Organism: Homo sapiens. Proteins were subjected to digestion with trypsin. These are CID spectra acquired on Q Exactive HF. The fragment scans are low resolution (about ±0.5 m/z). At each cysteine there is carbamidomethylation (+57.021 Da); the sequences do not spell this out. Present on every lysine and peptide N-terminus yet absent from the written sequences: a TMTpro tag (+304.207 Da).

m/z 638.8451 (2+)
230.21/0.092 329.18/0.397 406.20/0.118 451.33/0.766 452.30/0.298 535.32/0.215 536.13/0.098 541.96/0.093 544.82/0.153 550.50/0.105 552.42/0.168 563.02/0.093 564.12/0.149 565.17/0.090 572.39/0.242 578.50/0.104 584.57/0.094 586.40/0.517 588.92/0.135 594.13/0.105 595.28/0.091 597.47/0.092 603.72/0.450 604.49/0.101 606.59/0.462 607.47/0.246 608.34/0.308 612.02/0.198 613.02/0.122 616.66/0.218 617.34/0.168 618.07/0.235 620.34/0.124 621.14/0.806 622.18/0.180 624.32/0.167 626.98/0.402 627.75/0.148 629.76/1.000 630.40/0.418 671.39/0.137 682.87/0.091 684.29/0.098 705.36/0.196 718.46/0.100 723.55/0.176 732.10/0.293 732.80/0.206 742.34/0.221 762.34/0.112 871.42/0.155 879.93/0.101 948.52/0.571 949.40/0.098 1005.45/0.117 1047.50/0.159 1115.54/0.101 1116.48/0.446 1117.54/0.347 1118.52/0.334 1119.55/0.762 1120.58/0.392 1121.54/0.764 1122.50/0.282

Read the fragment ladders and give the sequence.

Precursor m/z 638.8451 at 2+ works out to 1275.676 Da neutral mass.

With water plus a proton (19.018) as the starting point, the y ladder from the C-terminus reads:
y? 329.18: +310.16 = a gap that fits F + Y, or M(+15.99) + Y (order open)
y? 572.39: +243.21 = a gap that fits D + Q, or E + N, or G + W, or R + S (order open)
y? 671.39: +99.00 = V
y? 742.34: +70.95 = A
y? 871.42: +129.08 = E
Intact peptide (MH+) less the final y ion: 405.26 = T with the terminal +304.21

b series (read from the N-terminus; start 1.007, a proton):
b1 406.20: +405.19 = T with the terminal +304.21
b2 535.32: +129.12 = E
b3 606.59: +71.27 = A
b4 705.36: +98.77 = V
b5 762.34: +56.98 = G
b? 948.52: +186.18 = a gap that fits W, or A + D, or E + G, or S + V (order open)
b? 1005.45: +56.93 = G
MH+ less water exceeds the last b ion by 253.22, corresponding to a gap that fits P + R (order open)

Together the steps give TEAVG(186.18 Da)G(253.22 Da), with each open stretch written as its mass.

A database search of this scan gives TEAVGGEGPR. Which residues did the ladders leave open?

186.18 = GE (calculated 186.064)
253.22 = PR (calculated 253.154)
The whole peptide comes to 1275.674 Da, against 1275.676 measured.

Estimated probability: 0.99
Interpreted peaks: y3 329.18; b1 406.20; b2 535.32; b2 iso1 536.13; y6 572.39; a3 578.50; b3 606.59; b3 iso1 607.47; parent-H2O²⁺ 629.76; y7 671.39; b4 705.36; y8 742.34; b5 762.34; y9 871.42; b7 948.52; b7 iso1 949.40; b8 1005.45